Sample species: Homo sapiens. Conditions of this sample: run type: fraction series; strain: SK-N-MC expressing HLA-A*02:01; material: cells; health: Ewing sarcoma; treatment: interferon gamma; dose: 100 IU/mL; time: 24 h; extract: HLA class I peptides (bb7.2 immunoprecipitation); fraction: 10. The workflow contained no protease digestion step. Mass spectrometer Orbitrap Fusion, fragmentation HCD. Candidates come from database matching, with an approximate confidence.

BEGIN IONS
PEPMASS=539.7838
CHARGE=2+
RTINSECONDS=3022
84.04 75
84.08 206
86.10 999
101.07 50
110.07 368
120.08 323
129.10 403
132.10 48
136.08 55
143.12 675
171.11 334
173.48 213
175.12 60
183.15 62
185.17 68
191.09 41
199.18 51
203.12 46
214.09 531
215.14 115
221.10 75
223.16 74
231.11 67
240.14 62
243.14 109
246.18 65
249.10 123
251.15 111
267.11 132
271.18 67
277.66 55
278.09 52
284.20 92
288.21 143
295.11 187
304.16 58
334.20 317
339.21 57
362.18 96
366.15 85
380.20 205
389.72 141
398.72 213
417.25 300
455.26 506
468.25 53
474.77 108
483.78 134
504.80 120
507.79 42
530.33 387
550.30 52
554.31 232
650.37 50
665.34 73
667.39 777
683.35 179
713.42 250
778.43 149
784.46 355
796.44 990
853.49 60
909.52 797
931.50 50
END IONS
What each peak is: 246.18 y2 +KV; 713.42 y6; 784.46 y7 +A; 931.50 y8 +M(+15.99); 295.11 b2 +FM(+15.99); 366.15 b3 +A; 231.11 b2-CH4SO; 507.79 precursor-CH4SO++; 84.04 imm E-H2O; 84.08 imm K-NH3; 86.10 imm L/I; 101.07 imm Q; 120.08 imm F
Likeliest peptide: FM(+15.99)APLQEKV
Estimated confidence: 99%
Theoretical neutral mass: 1077.5529 Da | Error: +0.2 ppm | Intensity explained: 21% | Bonds covered: 4 of 8 | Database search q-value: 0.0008 | Protein's organism: Homo sapiens | Order taken from the database: P4-E7, K8-V9
Another precursor seems to contribute: AVIEHLERL, 2+, precursor 540.31. Ions: 132.10 y1; 171.11 b2; 284.20 b3; 288.21 y2; 417.25 y3; 530.33 y4; 550.30 b5; 667.39 y5; 796.44 y6; 909.52 y7